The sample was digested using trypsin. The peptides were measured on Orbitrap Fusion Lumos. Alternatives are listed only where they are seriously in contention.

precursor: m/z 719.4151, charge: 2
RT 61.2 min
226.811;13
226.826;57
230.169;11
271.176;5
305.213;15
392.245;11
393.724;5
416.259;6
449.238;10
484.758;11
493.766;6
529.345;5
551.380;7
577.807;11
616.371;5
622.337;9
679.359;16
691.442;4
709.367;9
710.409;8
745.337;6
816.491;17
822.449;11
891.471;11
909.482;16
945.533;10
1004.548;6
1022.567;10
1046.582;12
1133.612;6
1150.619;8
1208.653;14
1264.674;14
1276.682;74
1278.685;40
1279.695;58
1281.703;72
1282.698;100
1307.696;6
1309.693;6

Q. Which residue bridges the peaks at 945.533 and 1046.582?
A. A residue mass of 101.048, that of threonine (T), matches the observed gap of 101.049.

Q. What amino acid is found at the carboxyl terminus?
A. Residue: arginine (R).

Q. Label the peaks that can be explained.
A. 416.259 -> y(3) +QLR, 529.345 -> y(4) +L, 616.371 -> y(5) +S, 816.491 -> y(7) +SL, 945.533 -> y(8) +E, 1046.582 -> y(9) +T, 392.245 -> b(1) +(+304.21)-S, 622.337 -> b(3) +TE, 709.367 -> b(4) +S, 822.449 -> b(5) +L, 909.482 -> b(6) +S, 1022.567 -> b(7) +L, 1150.619 -> b(8) +Q, 271.176 -> y(2)-NH3, 891.471 -> b(6)-H2O, 1004.548 -> b(7)-H2O, 710.409 -> precursor-H2O++, 305.213 -> tag ion

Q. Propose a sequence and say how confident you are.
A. (+304.21)-STESLSLQLR, 0.99